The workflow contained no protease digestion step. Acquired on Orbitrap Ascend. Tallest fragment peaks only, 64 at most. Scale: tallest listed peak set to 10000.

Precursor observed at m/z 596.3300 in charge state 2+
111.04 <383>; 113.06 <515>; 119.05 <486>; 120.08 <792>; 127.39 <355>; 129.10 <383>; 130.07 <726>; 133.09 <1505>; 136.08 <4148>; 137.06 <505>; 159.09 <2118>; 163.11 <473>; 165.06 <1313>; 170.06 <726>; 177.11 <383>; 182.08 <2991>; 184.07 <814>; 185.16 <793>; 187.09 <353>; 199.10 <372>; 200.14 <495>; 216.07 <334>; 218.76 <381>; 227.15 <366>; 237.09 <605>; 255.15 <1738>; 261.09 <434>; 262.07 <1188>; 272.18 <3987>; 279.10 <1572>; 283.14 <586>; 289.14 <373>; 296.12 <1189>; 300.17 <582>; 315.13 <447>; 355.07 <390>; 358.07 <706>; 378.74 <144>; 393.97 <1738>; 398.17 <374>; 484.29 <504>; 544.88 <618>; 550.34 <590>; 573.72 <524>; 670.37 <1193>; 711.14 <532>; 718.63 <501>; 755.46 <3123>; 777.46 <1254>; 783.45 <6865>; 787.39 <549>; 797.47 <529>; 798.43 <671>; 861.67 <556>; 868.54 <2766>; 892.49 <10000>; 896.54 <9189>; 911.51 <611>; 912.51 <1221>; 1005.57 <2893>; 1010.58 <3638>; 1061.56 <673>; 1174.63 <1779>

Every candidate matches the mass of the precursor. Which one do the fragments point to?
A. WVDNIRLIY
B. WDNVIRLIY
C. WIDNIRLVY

C

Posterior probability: 99%
Peak labels:
- y1, 182.08
- y4, 550.34
- y6, 777.46
- y7, 892.49
- y8, 1005.57
- b2, 300.17
- b6, 798.43
- b7, 911.51
- b8, 1010.58
- a2, 272.18
- imm(Y), 136.08
- imm(W), 159.09